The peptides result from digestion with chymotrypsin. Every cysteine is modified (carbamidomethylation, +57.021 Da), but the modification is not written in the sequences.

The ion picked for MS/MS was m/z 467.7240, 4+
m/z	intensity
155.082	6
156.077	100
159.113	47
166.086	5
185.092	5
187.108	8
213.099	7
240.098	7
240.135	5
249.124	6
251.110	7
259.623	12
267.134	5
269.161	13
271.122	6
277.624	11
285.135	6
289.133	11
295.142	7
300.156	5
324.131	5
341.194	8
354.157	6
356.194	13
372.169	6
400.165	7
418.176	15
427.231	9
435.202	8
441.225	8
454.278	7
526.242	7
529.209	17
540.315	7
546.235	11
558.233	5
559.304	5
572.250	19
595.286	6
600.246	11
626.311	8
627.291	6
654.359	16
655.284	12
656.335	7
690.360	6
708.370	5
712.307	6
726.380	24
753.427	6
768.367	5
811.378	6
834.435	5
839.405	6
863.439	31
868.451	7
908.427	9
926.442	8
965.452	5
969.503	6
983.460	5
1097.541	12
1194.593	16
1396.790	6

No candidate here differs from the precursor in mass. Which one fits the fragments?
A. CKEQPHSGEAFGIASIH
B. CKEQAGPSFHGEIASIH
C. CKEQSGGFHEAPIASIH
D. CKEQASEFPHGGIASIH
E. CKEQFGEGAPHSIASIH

B, that is, CKEQAGPSFHGEIASIH. b and y ion matches: 8 for A, 13 for B, 8 for C, 10 for D and 8 for E.

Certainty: 0.99
Peak assignments: int. GP (155.082) | y_1+ (156.077) | int. PS (185.092) | y_2+ (269.161) | b_2-H2O+ (271.122) | int. FH (285.135) | b_2+ (289.133) | int. GEI (300.156) | int. HGE (324.131) | int. SFH-H2O (354.157) | y_3+ (356.194) | int. SFH (372.169) | b_3-H2O+ (400.165) | b_3+ (418.176) | y_4+ (427.231) | int. PSFHG (526.242) | b_4-NH3+ (529.209) | y_5+ (540.315) | b_4+ (546.235) | b_5-NH3+ (600.246) | y_12++ (626.311) | int. PSFHGE (655.284) | y_7-H2O+ (708.370) | y_7+ (726.380) | y_8+ (863.439) | y_10+ (1097.541) | y_11+ (1194.593)